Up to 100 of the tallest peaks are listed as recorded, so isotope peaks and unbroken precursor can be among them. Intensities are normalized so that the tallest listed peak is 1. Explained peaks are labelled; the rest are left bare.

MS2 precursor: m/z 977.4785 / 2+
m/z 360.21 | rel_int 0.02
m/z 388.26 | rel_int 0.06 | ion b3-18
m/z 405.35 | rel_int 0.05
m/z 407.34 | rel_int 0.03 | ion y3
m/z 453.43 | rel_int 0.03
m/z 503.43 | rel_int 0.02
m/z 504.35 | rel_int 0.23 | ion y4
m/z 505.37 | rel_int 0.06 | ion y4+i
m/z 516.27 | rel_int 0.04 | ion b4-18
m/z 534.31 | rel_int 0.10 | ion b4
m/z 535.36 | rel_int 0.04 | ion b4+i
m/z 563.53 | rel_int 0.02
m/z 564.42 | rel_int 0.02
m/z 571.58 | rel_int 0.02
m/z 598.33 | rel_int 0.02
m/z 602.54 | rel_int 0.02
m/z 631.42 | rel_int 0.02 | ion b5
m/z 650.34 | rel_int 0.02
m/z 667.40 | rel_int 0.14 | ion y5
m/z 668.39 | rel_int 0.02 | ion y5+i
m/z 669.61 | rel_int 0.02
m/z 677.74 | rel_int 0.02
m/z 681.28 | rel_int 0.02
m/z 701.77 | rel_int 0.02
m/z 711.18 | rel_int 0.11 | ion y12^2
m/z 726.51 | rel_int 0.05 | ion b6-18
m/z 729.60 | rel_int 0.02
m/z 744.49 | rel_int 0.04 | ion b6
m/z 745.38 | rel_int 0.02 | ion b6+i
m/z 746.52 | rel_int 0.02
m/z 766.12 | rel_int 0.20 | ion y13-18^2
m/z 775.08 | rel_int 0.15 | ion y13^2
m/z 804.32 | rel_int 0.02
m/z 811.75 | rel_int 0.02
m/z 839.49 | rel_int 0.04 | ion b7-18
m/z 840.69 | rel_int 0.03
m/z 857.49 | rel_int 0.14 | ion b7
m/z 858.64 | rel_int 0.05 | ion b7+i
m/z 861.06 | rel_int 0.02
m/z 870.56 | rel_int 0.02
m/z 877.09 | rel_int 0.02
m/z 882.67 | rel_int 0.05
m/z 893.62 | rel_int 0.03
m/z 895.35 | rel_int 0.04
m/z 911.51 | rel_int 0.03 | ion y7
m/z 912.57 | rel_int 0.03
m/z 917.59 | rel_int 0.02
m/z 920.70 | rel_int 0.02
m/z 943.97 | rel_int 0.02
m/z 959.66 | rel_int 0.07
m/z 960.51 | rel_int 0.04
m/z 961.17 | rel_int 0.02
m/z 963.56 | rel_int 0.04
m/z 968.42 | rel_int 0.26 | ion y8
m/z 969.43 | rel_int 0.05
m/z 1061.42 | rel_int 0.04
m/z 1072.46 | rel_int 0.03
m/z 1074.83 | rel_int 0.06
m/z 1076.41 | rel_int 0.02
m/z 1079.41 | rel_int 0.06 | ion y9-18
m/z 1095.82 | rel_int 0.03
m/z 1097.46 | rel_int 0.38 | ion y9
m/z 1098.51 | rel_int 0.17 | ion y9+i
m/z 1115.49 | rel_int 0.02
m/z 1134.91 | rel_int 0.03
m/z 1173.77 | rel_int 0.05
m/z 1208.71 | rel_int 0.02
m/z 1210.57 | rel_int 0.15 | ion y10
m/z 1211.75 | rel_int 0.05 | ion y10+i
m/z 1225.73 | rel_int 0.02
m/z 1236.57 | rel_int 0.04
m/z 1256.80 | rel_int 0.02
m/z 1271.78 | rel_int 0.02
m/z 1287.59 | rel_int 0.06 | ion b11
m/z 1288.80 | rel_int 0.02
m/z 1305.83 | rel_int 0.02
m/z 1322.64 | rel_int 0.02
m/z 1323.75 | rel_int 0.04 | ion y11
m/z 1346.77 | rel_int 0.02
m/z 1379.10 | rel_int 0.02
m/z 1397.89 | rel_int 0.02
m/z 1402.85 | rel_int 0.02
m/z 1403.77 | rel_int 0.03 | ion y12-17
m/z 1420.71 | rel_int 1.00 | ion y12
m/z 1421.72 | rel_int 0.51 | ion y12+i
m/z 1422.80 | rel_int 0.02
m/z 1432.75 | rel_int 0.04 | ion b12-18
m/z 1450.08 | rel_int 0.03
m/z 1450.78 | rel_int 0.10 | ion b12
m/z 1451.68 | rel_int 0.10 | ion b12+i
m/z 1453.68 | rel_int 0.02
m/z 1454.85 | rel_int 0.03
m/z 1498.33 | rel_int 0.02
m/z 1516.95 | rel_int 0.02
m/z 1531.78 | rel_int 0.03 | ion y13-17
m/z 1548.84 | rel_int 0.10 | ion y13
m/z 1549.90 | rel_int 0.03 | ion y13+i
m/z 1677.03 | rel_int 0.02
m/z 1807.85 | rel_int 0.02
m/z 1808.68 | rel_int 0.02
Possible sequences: {"EYLQPLIEGEDYPPYK": "very high"}
Mods: none; Elemental formula: C92H132N18O29; Monoisotopic mass: 1952.9408 Da; Precursor error: +0.9 ppm; Intensity explained: 74%; Bonds covered: 10 of 15; Residues the ladder does not order: E1-L3, E10-D11, P14-K16

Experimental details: Species in the dataset: Bathymodiolus thermophilus and Bathymodiolus azoricus. Sample details: material: gill tissue. Enzyme used for proteolysis: trypsin. Low-resolution MS/MS; allow 0.5 m/z on fragment masses.